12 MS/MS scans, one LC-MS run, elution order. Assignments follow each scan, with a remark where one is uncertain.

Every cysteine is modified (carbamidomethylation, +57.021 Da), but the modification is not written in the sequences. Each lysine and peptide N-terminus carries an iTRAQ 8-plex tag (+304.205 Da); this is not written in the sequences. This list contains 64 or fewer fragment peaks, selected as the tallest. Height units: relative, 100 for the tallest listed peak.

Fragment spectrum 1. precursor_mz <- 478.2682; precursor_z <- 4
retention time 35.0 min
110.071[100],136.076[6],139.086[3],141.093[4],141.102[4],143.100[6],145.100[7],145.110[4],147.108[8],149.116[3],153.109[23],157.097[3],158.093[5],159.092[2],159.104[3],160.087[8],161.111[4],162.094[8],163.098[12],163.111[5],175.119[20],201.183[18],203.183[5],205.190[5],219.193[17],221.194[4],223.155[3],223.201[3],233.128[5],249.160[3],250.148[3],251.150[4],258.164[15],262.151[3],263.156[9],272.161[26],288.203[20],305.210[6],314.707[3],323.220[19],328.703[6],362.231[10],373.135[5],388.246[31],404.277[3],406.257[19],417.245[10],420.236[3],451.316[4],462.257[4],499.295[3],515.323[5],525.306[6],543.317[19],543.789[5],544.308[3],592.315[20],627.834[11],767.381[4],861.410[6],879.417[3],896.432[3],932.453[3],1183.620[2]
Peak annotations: none made
Candidate sequences: unidentified

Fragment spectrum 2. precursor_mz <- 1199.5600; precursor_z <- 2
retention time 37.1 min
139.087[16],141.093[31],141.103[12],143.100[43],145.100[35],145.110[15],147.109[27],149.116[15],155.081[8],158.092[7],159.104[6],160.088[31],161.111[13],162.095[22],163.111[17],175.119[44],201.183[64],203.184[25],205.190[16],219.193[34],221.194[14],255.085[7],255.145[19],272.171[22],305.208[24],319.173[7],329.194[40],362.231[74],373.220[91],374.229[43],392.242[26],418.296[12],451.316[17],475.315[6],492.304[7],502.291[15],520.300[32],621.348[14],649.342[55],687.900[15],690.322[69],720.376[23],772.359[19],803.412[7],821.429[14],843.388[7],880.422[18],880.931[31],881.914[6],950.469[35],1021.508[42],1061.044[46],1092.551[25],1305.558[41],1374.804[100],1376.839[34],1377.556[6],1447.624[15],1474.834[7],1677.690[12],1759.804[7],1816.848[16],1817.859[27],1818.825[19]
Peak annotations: 175.119 = y(1)+; 272.171 = y(2)+; 373.220 = y(3)+; 690.322 = y(6)+; 1305.558 = y(12)+; 1447.624 = y(14)+; 392.242 = b(1)+; 520.300 = b(2)+; 649.342 = b(3)+; 720.376 = b(4)+; 821.429 = b(5)+; 950.469 = b(6)+; 1021.508 = b(7)+; 1092.551 = b(8)+; 158.092 = y(1)-NH3+; 255.145 = y(2)-NH3+; 502.291 = b(2)-H2O+; 803.412 = b(5)-H2O+; 492.304 = a(2)+; 621.348 = a(3)+; 305.208 = intact tag
Candidate sequences:
1. SQEATEAAPSCVGDMADTPR isolated at M+1 (0.90)
Cleavages seen: 12 of 19 | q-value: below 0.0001 | Organism: Homo sapiens

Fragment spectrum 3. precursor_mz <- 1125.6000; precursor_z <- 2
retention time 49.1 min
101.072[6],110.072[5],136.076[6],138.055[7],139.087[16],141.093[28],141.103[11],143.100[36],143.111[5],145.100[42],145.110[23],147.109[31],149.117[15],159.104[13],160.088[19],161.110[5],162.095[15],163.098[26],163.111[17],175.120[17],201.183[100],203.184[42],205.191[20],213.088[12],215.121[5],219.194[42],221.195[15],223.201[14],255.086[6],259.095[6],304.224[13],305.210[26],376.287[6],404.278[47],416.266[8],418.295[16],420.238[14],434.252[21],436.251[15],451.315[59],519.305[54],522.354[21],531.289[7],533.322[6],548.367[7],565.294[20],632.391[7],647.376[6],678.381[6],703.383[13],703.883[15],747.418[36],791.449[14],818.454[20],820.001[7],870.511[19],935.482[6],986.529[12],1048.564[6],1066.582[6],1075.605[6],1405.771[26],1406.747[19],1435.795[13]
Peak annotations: 451.315 = y(1)+; 522.354 = y(2)+; 791.449 = y(5)+; 404.278 = b(1)+; 519.305 = b(2)+; 632.391 = b(3)+; 747.418 = b(4)+; 818.454 = b(5)+; 376.287 = a(1)+; 305.210 = intact tag
Candidate sequences:
1. VDIDAPDVSIEGPDAK isolated at M+1 (0.99)
Cleavages seen: 8 of 15 | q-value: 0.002 | Organism: Homo sapiens

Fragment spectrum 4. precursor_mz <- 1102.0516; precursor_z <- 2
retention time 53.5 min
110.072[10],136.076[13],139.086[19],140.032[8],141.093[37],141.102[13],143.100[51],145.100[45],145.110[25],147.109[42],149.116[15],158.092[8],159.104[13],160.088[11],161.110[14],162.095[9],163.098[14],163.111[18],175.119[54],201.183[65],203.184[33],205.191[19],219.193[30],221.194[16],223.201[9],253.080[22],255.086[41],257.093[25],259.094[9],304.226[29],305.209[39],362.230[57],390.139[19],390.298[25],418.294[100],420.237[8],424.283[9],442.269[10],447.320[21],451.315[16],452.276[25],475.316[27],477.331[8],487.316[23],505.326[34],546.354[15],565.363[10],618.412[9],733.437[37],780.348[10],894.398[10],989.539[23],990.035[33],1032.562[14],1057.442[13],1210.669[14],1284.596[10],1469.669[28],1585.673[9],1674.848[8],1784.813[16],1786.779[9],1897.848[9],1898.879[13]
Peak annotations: 175.119 = y(1)+; 780.348 = y(6)+; 894.398 = y(7)+; 1057.442 = y(8)+; 1284.596 = y(10)+; 1469.669 = y(12)+; 1784.813 = y(15)+; 418.294 = b(1)+; 505.326 = b(2)+; 618.412 = b(3)+; 733.437 = b(4)+; 1032.562 = b(7)+; 158.092 = y(1)-NH3+; 487.316 = b(2)-H2O+; 1897.848 = b(14)-NH3+; 390.298 = a(1)+; 477.331 = a(2)+; 136.076 = imm(Y)
Candidate sequences:
1. LSLDGQNIYNACCTLR isolated at M+1 (0.99)
Cleavages seen: 10 of 15 | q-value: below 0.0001 | Organism: Homo sapiens

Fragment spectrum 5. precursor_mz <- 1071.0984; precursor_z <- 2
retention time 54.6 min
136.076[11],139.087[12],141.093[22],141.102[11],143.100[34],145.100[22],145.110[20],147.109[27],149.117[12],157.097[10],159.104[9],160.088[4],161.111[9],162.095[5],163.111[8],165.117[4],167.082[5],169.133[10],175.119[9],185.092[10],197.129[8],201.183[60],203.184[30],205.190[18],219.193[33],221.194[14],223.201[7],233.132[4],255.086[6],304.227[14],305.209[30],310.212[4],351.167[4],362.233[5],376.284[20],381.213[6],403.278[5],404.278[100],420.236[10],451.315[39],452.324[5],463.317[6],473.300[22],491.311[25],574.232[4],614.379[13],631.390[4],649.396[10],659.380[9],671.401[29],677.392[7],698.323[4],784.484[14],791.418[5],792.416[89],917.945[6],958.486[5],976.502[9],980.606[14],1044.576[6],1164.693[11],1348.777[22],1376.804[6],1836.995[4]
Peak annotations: 451.315 = y(1)+; 614.379 = y(2)+; 671.401 = y(3)+; 784.484 = y(4)+; 980.606 = y(6)+; 1164.693 = y(8)+; 1348.777 = y(10)+; 404.278 = b(1)+; 491.311 = b(2)+; 677.392 = b(3)+; 792.416 = b(4)+; 976.502 = b(6)+; 473.300 = b(2)-H2O+; 659.380 = b(3)-H2O+; 958.486 = b(6)-H2O+; 376.284 = a(1)+; 463.317 = a(2)+; 649.396 = a(3)+; 157.097 = internal PS-CO; 167.082 = internal PS-H2O; 169.133 = internal PV-CO; 185.092 = internal PS; 197.129 = internal PV; 310.212 = internal PVL; 381.213 = internal PSPV; 136.076 = imm(Y); 305.209 = intact tag
Candidate sequences:
1. VSWDPSPSPVLGYK isolated at M+1 (0.99)
Cleavages seen: 10 of 13 | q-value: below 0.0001 | Organism: Homo sapiens

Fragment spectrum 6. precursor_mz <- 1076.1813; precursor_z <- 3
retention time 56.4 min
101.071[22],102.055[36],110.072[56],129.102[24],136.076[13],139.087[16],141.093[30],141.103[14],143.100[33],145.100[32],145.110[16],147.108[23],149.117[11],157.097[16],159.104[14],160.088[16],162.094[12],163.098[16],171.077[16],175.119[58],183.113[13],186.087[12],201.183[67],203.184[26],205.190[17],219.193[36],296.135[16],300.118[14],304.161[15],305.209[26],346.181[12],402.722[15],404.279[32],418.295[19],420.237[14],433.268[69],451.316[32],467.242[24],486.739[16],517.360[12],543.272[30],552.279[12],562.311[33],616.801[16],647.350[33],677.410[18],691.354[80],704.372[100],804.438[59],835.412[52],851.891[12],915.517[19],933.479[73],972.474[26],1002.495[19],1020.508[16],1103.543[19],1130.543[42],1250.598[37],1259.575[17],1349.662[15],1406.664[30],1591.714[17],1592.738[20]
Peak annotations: 175.119 = y(1)+; 304.161 = y(2)+; 647.350 = y(5)+; 704.372 = y(6)+; 835.412 = y(7)+; 972.474 = y(8)+; 486.739 = y(8)++; 1130.543 = y(10)+; 1259.575 = y(11)+; 1406.664 = y(12)+; 1591.714 = y(15)+; 433.268 = b(1)+; 562.311 = b(2)+; 691.354 = b(3)+; 804.438 = b(4)+; 933.479 = b(5)+; 1020.508 = b(6)+; 1250.598 = b(8)+; 1349.662 = b(9)+; 851.891 = y(16)-NH3++; 1002.495 = b(6)-H2O+; 1103.543 = b(7)-H2O+; 129.102 = internal VG-CO; 157.097 = internal VG; 186.087 = internal QG; 296.135 = internal GTH; 101.071 = imm(Q); 102.055 = imm(E); 110.072 = imm(H)
Candidate sequences:
1. QEELESTEVGVQGGAFEGTHMGPFVER isolated at M+2 (0.65)
2. QEELESTEVGVQ(deam)GGAFEGTHMGPFVER isolated at M+1 (0.35)
A deamidated peptide is hard to tell from a heavier isotope of the unmodified one.
Organism: Homo sapiens

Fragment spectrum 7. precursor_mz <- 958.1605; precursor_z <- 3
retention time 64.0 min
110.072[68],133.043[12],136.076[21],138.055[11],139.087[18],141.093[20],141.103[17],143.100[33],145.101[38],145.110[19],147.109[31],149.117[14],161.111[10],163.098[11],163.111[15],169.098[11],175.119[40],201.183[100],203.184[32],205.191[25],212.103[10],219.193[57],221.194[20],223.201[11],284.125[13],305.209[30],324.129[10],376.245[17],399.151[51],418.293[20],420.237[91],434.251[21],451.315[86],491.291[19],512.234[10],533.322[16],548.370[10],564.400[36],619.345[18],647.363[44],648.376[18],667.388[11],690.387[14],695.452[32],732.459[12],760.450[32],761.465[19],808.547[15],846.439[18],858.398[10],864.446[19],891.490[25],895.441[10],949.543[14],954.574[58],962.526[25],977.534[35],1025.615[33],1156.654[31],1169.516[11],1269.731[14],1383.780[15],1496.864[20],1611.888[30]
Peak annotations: 451.315 = y(1)+; 564.400 = y(2)+; 695.452 = y(3)+; 491.291 = b(1)+; 619.345 = b(2)+; 690.387 = b(3)+; 864.446 = b(5)+; 977.534 = b(6)+; 846.439 = b(5)-H2O+; 949.543 = a(6)+; 133.043 = imm(C(cam))
Candidate sequences:
1. WQASSLPADDLCTENAIMLK isolated at M+1 (0.50)
2. WQASSLPADDLCTEN(deam)AIMLK (0.40)
A deamidated peptide is hard to tell from a heavier isotope of the unmodified one.
Organism: Homo sapiens

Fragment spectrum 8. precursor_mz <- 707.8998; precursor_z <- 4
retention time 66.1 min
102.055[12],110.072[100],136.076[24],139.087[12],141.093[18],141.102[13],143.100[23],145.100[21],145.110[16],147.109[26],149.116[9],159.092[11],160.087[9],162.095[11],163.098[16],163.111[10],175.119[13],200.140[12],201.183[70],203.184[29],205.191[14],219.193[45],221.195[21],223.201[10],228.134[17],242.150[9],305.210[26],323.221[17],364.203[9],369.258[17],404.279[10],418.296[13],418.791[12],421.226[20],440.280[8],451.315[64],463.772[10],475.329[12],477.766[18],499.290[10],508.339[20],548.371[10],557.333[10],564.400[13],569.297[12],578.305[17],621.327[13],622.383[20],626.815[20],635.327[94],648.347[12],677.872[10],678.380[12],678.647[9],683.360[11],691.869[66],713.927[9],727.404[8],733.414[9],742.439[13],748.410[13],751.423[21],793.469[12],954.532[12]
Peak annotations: 451.315 = y(1)+; 508.339 = y(2)+; 622.383 = y(3)+; 751.423 = y(4)+; 499.290 = b(2)+; 727.404 = b(4)+; 364.203 = b(4)++; 421.226 = b(5)++; 954.532 = b(6)+; 477.766 = b(6)++; 578.305 = b(8)++; 635.327 = b(9)++; 691.869 = b(10)++; 748.410 = b(11)++; 733.414 = y(4)-H2O+; 569.297 = b(8)-H2O++; 626.815 = b(9)-NH3++; 683.360 = b(10)-NH3++; 200.140 = internal NI-CO; 228.134 = internal NI; 242.150 = internal IGA; 102.055 = imm(E); 110.072 = imm(H); 305.210 = intact tag
Candidate sequences:
1. GHLDNISNNLLIGAINIENGK isolated at M+1 (0.85)
2. GHLDNISNNLLIGAIN(deam)IENGK (0.15)
A deamidated peptide is hard to tell from a heavier isotope of the unmodified one.
Cleavages seen: 12 of 20 | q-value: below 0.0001 | Organism: Homo sapiens

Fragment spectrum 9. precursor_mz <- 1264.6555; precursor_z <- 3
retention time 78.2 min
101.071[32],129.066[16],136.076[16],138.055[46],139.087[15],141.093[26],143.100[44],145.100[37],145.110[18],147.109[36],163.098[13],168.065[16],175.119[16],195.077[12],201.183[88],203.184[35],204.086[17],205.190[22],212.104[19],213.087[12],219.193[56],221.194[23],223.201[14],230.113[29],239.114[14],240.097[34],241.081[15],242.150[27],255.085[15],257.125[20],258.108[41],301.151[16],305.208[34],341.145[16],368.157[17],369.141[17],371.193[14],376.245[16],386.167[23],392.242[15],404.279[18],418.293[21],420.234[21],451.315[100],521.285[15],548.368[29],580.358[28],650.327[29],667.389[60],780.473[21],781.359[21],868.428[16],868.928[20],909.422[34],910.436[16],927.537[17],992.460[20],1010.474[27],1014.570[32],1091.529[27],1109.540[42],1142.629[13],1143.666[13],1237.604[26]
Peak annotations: 451.315 = y(1)+; 580.358 = y(2)+; 667.389 = y(3)+; 780.473 = y(4)+; 927.537 = y(5)+; 1014.570 = y(6)+; 1142.629 = y(7)+; 392.242 = b(1)+; 521.285 = b(2)+; 650.327 = b(3)+; 781.359 = b(4)+; 909.422 = b(5)+; 1010.474 = b(6)+; 1109.540 = b(7)+; 1237.604 = b(8)+; 992.460 = b(6)-H2O+; 1091.529 = b(7)-H2O+; 301.151 = internal TQA; 368.157 = internal QQE-H2O; 371.193 = internal EQL; 386.167 = internal QQE; 101.071 = imm(Q)
Candidate sequences:
1. SEEMQTVQQEQLLQETQALQQSFLSEK isolated at M+3 (0.95)
Cleavages seen: 15 of 26 | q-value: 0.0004 | Organism: Homo sapiens

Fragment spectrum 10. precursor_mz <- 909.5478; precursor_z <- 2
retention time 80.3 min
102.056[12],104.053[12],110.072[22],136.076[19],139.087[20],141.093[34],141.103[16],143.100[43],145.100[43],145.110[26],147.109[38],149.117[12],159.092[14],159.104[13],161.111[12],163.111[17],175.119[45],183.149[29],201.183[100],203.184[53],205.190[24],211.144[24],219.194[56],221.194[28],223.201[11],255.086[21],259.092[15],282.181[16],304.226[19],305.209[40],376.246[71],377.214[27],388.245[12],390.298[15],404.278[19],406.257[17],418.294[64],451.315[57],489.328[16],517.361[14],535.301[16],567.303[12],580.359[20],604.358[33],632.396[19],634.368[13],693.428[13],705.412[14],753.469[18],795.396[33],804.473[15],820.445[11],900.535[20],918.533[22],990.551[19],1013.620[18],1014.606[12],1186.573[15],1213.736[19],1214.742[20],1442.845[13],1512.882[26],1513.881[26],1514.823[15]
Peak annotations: 175.119 = y(1)+; 753.469 = y(7)+; 900.535 = y(8)+; 1013.620 = y(9)+; 1213.736 = y(11)+; 376.246 = b(1)+; 489.328 = b(2)+; 604.358 = b(3)+; 705.412 = b(4)+; 804.473 = b(5)+; 1214.742 = y(11)+ 13C
Candidate sequences:
1. ALDTVLFGPPLLTR isolated at M+1 (0.99)
Cleavages seen: 8 of 13 | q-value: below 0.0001 | Organism: Homo sapiens

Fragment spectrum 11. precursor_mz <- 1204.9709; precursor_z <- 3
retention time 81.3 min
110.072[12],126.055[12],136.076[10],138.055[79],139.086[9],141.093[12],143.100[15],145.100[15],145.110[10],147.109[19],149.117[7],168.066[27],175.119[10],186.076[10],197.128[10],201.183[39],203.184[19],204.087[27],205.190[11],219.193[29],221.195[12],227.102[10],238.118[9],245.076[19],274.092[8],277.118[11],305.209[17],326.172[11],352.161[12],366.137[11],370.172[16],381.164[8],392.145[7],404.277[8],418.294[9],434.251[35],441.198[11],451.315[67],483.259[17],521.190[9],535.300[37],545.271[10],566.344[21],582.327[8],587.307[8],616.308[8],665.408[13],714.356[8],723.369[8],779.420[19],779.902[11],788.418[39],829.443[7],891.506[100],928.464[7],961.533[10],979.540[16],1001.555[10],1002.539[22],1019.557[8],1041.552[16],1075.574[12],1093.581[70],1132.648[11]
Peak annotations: 451.315 = y(1)+; 566.344 = y(2)+; 665.408 = y(3)+; 891.506 = y(5)+; 1019.557 = y(6)+; 1132.648 = y(7)+; 1075.574 = y(16)++; 434.251 = b(1)+; 535.300 = b(2)+; 779.420 = b(4)+; 979.540 = b(6)+; 1093.581 = b(7)+; 1001.555 = y(6)-H2O+; 1002.539 = y(6)-NH3+; 961.533 = b(6)-H2O+; 326.172 = internal PEV; 370.172 = internal NPGT; 392.145 = internal FED; 441.198 = internal PEVD; 305.209 = intact tag
Candidate sequences:
1. ETPFLSNPGTNLVFEDEITALQPEVDK isolated at M+1 (0.90)
Cleavages seen: 12 of 26 | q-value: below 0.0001 | Organism: Homo sapiens

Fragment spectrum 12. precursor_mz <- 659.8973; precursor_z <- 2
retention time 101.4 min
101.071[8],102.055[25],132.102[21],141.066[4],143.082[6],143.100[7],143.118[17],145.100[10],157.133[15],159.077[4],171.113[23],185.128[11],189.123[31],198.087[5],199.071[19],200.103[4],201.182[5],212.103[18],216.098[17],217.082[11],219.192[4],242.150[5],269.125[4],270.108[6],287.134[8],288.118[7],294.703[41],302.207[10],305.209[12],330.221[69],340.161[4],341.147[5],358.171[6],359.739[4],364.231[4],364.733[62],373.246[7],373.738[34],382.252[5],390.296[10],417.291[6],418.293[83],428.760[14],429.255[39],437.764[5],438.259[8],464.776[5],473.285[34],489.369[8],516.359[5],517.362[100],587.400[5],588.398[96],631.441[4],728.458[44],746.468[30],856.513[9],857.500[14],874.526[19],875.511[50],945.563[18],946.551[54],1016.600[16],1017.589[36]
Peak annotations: 132.102 = y(1)+; 189.123 = y(2)+; 302.207 = y(3)+; 373.246 = y(4)+; 418.293 = b(1)+; 517.362 = b(2)+; 588.398 = b(3)+; 746.468 = b(5)+; 875.511 = b(6)+; 946.551 = b(7)+; 1017.589 = b(8)+; 171.113 = y(2)-H2O+; 728.458 = b(5)-H2O+; 857.500 = b(6)-H2O+; 390.296 = a(1)+; 489.369 = a(2)+; 141.066 = internal AS-H2O; 143.082 = internal AA; 157.133 = internal AL-CO; 159.077 = internal AS; 185.128 = internal AL; 199.071 = internal SQ(deam)-H2O; 217.082 = internal SQ(deam); 242.150 = internal VAA; 270.108 = internal ASQ(deam)-H2O; 288.118 = internal ASQ(deam)
Candidate sequences:
1. LVAASQ(deam)AALGL (0.80)
2. LVAASQAALGL isolated at M+1 (0.20)
A deamidated peptide is hard to tell from a heavier isotope of the unmodified one.
Organism: Homo sapiens

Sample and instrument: Sample species: Homo sapiens. Enzyme: trypsin. Mass spectrometer used: Q Exactive.